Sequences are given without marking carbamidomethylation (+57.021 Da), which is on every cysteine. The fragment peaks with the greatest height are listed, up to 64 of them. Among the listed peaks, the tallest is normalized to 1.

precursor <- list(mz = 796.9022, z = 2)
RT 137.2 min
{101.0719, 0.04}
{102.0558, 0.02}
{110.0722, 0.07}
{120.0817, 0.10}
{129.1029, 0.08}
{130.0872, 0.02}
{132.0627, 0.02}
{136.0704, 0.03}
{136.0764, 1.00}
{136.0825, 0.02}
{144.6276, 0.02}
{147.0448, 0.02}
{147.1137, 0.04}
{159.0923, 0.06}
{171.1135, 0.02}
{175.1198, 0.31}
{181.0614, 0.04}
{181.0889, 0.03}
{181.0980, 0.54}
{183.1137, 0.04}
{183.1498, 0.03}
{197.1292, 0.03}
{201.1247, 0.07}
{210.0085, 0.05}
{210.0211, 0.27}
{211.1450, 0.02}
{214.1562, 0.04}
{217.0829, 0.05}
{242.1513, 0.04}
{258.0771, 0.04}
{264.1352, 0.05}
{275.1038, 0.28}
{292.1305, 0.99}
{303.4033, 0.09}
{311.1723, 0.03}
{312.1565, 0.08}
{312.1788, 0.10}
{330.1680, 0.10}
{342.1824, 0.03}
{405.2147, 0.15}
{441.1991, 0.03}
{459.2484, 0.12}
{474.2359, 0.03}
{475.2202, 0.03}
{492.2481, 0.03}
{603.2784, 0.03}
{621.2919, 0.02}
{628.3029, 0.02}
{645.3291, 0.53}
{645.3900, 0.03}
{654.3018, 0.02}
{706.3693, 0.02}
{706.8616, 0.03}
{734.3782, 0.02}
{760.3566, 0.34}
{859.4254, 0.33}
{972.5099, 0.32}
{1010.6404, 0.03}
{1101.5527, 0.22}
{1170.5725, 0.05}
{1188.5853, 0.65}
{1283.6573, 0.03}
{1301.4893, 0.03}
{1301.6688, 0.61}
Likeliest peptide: YQLSELVDWFHR 99%
Modified residues: none
Chemical formula: C75H105N19O20
Theoretical neutral mass: 1591.7783 Da
Error: +7.2 ppm
Explained intensity: 81%
Order taken from the database: Y1-Q2
Peaks accounted for: 101.0719 imm. Q, 102.0558 imm. E, 110.0722 imm. H, 120.0817 imm. F, 136.0764 imm. Y, 159.0923 imm. W, 175.1198 y1, 183.1137 int LS-18, 201.1247 int LS, 214.1562 int QL-28, 217.0829 int SE, 242.1513 int QL, 264.1352 a2, 275.1038 b2-17, 292.1305 b2, 312.1565 int LSE-18, 312.1788 y2, 330.1680 int LSE, 405.2147 b3, 459.2484 y3, 474.2359 b4-18, 475.2202 b4-17, 492.2481 b4, 603.2784 b5-18, 621.2919 b5, 628.3029 y4-17, 645.3291 y4, 706.3693 y11-18^2+, 706.8616 y11-17^2+, 734.3782 b6, 760.3566 y5, 859.4254 y6, 972.5099 y7, 1101.5527 y8, 1170.5725 y9-18, 1188.5853 y9, 1283.6573 y10-18, 1301.6688 y10

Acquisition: The sample analysed here came from Drosophila melanogaster. Proteolytic enzyme: trypsin. Precursors were fragmented using HCD.